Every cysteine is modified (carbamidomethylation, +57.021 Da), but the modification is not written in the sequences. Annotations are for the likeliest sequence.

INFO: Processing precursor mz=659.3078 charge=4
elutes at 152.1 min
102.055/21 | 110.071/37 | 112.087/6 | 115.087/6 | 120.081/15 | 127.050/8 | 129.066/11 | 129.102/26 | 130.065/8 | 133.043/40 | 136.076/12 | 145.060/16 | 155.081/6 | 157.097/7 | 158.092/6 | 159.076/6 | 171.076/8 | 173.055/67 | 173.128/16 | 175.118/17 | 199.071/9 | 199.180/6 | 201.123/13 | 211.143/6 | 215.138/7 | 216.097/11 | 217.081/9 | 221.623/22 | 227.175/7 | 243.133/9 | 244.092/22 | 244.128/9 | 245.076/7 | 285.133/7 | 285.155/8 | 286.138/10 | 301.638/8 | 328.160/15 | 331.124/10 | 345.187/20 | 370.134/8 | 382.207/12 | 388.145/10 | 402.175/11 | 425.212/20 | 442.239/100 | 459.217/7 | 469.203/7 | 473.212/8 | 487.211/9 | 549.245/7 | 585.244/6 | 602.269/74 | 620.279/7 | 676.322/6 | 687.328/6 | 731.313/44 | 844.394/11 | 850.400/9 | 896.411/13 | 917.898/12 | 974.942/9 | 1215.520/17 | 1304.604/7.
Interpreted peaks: 102.055 immonium E, 110.071 immonium H, 112.087 immonium R-NH3, 120.081 immonium F, 129.066 internal-GA, 129.102 internal-GV-CO, 133.043 immonium C(cam), 136.076 immonium Y, 145.060 a2, 155.081 internal-PG, 157.097 internal-GV, 158.092 y1-NH3, 159.076 internal-AS, 171.076 internal-P(+15.99)G, 173.055 b2, 173.128 internal-SL-CO, 175.118 y1, 199.180 internal-LL-CO, 201.123 internal-SL, 215.138 internal-IE-CO, 216.097 a3, 221.623 y4^2+, 227.175 internal-LL, 243.133 internal-IE, 244.092 b3, 244.128 internal-SGV, 285.133 internal-HF, 301.638 y5^2+, 328.160 y3-NH3, 331.124 b4, 345.187 y3, 370.134 b5-H2O, 388.145 b5, 402.175 internal-TYH, 425.212 y4-NH3, 442.239 y4, 459.217 a6, 469.203 b6-H2O, 473.212 internal-ATYH, 487.211 b6, 549.245 internal-TYHF, 585.244 y5-NH3, 602.269 y5, 687.328 b8, 731.313 y6, 844.394 y7, 917.898 y16^2+, 1215.520 y11
Possible sequences:
#1 DGASGVSLLATYHFPGGCIECPP(+15.99)GR - likely
Neutral mass: 2633.202 Da

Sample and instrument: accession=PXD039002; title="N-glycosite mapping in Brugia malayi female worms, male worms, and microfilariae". Organism of origin: Brugia malayi. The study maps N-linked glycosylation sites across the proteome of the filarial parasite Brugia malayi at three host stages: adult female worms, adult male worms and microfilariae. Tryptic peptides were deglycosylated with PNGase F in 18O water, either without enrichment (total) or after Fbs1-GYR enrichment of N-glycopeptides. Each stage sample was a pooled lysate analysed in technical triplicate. Recorded for this sample: material: whole worms; time: adult male; treatment: PNGase F deglycosylation in 18O water; extract: total tryptic peptides (no enrichment). Proteolysis was carried out with trypsin. What were the spectra measured on? Q Exactive.